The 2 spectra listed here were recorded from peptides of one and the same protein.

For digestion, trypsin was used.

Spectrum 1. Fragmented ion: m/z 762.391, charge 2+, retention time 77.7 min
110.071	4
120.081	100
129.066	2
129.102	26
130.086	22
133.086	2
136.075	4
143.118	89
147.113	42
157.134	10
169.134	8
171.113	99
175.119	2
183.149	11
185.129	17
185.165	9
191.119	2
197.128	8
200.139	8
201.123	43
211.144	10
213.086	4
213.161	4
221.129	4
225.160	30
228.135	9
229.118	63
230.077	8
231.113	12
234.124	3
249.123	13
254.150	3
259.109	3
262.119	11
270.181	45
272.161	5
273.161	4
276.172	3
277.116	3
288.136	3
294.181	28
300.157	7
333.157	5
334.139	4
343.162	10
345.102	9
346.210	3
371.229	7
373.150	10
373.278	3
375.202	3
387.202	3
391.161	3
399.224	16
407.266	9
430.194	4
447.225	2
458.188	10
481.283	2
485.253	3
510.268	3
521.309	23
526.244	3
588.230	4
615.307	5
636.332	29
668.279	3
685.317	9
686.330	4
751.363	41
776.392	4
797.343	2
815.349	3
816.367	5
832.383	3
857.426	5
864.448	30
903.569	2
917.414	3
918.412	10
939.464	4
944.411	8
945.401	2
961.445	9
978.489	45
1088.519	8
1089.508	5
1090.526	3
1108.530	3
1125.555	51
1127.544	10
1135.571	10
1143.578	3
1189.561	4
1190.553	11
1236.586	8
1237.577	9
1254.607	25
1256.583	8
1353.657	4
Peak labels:
m/z 147.113: y1
m/z 294.181: y2
m/z 407.266: y3
m/z 521.309: y4
m/z 636.332: y5
m/z 751.363: y6
m/z 864.448: y7
m/z 978.489: y8
m/z 1125.555: y9
m/z 1254.607: y10
m/z 1353.657: y11
m/z 171.113: b2
m/z 270.181: b3
m/z 399.224: b4
m/z 129.102: y1-18
m/z 130.086: y1-17
m/z 276.172: y2-18
m/z 1108.530: y9-17
m/z 1236.586: y10-18
m/z 1237.577: y10-17
m/z 143.118: a2
m/z 371.229: a4
m/z 185.165: int LV-28
m/z 200.139: int NL-28
m/z 201.123: int VE-28
m/z 213.161: int LV
m/z 228.135: int NL
m/z 229.118: int VE
m/z 230.077: int DN
m/z 234.124: int FN-28
m/z 249.123: int EF-28
m/z 259.109: int EF-18
m/z 262.119: int FN
m/z 277.116: int EF
m/z 343.162: int NLD
m/z 345.102: int DDN
m/z 373.150: int EFN-18
m/z 375.202: int FNL
m/z 391.161: int EFN
m/z 458.188: int NLDD
m/z 120.081: immonium F
Call: GLVEFNLDDNLFK, 0.99

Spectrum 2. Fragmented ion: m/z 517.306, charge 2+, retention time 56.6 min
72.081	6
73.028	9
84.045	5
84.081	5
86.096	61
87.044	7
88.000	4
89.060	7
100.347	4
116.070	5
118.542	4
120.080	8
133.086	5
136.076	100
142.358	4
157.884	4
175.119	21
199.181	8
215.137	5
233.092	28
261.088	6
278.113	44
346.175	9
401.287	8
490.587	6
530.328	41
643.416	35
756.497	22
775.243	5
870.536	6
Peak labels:
m/z 175.119: y1
m/z 401.287: y3
m/z 530.328: y4
m/z 643.416: y5
m/z 756.497: y6
m/z 870.536: y7
m/z 278.113: b2
m/z 261.088: b2-17
m/z 84.045: immonium E-18
m/z 86.096: immonium L/I
m/z 136.076: immonium Y
Call: YNLLEILR, 0.99

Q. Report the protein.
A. DNA gyrase subunit B (gyrB, P55992, Helicobacter pylori).

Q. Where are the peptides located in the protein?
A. YNLLEILR (592-599), GLVEFNLDDNLFK (649-661).

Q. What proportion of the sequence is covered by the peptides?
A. Coverage 3% (21/773 residues).